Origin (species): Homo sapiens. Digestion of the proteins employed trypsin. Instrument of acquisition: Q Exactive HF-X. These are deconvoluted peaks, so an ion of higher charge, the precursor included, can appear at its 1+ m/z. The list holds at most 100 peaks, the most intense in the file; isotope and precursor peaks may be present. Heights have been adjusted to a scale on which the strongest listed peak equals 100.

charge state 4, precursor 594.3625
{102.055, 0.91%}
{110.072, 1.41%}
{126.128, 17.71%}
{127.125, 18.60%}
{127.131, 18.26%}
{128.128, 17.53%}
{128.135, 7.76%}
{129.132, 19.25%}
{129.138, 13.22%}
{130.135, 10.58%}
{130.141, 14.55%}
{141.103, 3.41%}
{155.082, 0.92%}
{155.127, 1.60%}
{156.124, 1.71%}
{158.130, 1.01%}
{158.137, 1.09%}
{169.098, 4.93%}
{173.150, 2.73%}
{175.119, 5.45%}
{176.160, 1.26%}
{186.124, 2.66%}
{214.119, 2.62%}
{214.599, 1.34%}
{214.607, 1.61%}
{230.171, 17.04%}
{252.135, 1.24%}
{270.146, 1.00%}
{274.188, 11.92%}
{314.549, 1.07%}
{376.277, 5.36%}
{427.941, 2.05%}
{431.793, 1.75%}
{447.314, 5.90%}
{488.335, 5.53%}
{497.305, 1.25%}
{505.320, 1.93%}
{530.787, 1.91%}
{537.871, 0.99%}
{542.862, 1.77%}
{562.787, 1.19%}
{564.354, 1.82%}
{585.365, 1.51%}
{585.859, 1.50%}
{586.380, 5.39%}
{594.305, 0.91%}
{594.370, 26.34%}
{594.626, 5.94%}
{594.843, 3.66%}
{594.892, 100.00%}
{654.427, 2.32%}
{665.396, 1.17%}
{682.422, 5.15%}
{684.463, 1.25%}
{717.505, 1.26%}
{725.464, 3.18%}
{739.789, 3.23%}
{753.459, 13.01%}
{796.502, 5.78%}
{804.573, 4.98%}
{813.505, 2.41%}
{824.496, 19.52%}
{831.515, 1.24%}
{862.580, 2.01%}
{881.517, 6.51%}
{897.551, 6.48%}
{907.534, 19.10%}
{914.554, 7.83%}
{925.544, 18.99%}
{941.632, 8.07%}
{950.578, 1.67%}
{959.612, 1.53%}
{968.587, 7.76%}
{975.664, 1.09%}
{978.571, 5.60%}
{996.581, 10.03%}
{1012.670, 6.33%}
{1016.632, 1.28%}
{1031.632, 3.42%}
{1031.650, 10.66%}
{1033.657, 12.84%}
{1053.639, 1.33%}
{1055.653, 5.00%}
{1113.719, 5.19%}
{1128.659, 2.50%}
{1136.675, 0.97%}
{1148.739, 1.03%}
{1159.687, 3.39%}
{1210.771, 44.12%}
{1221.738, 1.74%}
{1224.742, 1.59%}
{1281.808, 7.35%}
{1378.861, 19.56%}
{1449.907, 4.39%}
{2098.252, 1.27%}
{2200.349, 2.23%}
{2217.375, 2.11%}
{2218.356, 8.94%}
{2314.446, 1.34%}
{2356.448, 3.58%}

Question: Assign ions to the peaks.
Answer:
1210.771	y7+
1378.861	y9+
824.496	b7+
129.132	reporter ion
907.534	b8-H2O+
925.544	b8+
127.125	reporter ion
127.131	reporter ion
126.128	reporter ion
128.128	reporter ion
230.171	intact tag
130.141	reporter ion
129.138	reporter ion
753.459	b6+
130.135	reporter ion
996.581	b9+
941.632	y4+
968.587	a9+
128.135	reporter ion
1281.808	y8+
897.551	a8+
1012.670	y5+
447.314	y2+
796.502	a7+
978.571	b9-H2O+
376.277	y1+
1113.719	y6+
682.422	b5+
804.573	y3+
169.098	int(AP)
1449.907	y10+
141.103	int(AP-CO)
725.464	a6+
214.119	int(AAA)
654.427	a5+
427.941	y8+++
110.072	imm H
497.305	b3-NH3+
252.135	int(TAP-H2O)
665.396	b5-NH3+
314.549	y4+++
270.146	int(TAP)

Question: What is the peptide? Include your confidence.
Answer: [TMT6plex]-RGAPAAATAPAPTAHK[TMT6plex]AK[TMT6plex], 99%